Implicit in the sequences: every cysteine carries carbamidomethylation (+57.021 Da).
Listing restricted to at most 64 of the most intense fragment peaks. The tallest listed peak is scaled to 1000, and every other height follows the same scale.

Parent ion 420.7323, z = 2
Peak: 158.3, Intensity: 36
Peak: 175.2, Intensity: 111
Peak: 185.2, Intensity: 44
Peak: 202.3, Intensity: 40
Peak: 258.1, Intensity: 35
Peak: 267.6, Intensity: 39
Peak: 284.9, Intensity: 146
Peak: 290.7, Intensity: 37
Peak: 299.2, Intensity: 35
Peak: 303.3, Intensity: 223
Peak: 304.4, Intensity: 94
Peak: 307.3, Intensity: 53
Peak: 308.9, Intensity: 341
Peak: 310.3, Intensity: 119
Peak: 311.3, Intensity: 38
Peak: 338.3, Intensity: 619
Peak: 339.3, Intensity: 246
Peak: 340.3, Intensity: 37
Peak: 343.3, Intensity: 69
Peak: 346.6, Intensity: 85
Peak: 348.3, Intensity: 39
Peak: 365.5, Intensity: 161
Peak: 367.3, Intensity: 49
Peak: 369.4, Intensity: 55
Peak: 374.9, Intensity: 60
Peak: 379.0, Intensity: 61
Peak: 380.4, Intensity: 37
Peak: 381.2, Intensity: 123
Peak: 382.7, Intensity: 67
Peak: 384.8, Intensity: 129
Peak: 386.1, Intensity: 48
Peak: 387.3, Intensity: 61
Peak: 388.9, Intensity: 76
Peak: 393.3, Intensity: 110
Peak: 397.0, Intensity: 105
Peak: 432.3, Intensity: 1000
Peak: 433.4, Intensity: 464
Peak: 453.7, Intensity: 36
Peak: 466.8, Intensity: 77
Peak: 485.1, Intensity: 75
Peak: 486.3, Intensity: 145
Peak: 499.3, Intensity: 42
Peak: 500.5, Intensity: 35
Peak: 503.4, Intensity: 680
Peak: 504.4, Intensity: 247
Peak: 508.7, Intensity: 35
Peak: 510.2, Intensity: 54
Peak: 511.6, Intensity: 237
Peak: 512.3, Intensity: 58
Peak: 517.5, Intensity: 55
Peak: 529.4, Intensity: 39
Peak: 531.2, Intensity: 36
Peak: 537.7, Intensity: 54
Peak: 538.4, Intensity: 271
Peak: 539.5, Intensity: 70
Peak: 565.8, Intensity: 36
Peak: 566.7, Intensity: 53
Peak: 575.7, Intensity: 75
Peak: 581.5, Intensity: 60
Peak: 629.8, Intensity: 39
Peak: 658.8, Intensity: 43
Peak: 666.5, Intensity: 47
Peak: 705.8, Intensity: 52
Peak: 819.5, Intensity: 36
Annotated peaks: 175.2 [y1 +R], 303.3 [y2 +Q], 432.3 [y3 +E], 503.4 [y4 +A], 308.9 [y5^2 +L], 365.5 [y6^2 +L], 338.3 [b3 +[-17.0265]-QLL], 538.4 [b5 +AE], 666.5 [b6 +Q], 486.3 [y4-NH3], 310.3 [a3], 504.4 [y4 13C], 539.5 [b5 13C]
Matches:
  [-17.0265]-QLLAEQR | firm
Bond coverage: 6 of 6
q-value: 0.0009
Neutral mass: 839.450 Da
Stretches of unproven order: none

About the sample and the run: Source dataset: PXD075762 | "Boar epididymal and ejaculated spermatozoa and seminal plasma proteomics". Species sampled: Sus scrofa domesticus. SDS protein extraction, SDS-PAGE (4-20%) cut into 20 bands, in-gel digestion, C18 zip-tip cleanup; nanoLC (PepMap C18 50 cm, 90 min gradient) on LTQ Orbitrap Velos, positive DDA top-20 CID. Protease for the digest: trypsin. The peptide ions were fragmented by CID; the mass spectrometer was LTQ Orbitrap Velos. Fragment masses are of low resolution, good to about 0.5 m/z.